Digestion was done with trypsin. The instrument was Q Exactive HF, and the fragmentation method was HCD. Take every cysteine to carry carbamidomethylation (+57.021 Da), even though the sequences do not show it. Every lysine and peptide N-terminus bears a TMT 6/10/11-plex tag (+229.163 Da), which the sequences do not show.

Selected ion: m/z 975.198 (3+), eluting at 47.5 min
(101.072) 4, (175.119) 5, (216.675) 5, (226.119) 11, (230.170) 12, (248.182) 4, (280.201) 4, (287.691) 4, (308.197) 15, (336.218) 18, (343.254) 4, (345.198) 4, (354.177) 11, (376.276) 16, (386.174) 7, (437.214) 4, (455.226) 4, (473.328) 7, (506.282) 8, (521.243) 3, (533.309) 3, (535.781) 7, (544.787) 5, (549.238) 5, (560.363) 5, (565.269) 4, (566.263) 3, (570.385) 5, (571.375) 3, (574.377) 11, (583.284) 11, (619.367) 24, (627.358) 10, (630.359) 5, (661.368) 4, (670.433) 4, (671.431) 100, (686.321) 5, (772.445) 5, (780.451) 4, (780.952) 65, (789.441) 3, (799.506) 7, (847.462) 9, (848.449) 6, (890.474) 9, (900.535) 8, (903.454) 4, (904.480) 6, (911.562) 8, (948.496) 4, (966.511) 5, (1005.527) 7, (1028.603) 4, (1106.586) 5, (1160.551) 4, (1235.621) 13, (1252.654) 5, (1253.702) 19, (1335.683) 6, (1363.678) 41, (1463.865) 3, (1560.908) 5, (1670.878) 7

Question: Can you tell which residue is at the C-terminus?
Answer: The residue is lysine (K).

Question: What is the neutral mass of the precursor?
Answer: Computed: 2922.572 Da. Method: (m/z − 1.00728) × 3.

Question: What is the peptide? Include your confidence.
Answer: FELPMGTTEQPPLPQQTQPPTK
Conf.: high, 99%

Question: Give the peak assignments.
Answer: 671.431 y4, 780.952 y12(2+), 1363.678 b10, 619.367 b3, 1253.702 y9, 336.218 y4(2+), 376.276 y1, 308.197 internal PPL, 1235.621 b9, 230.170 cleaved tag, 226.119 internal QP, 574.377 y3, 354.177 internal PQQ, 583.284 internal PQQTQ, 627.358 y9(2+), 847.462 b5, 900.535 y6, 506.282 b2, 1005.527 b7, 1670.878 b13, 904.480 b6, 1335.683 a10, 1106.586 b8, 772.445 y12-17(2+), 1560.908 y12, 287.691 y3(2+), 101.072 Q immonium, 1028.603 y7, 661.368 internal PPLPQQ, 455.226 internal PQQT, 533.309 internal PPLPQ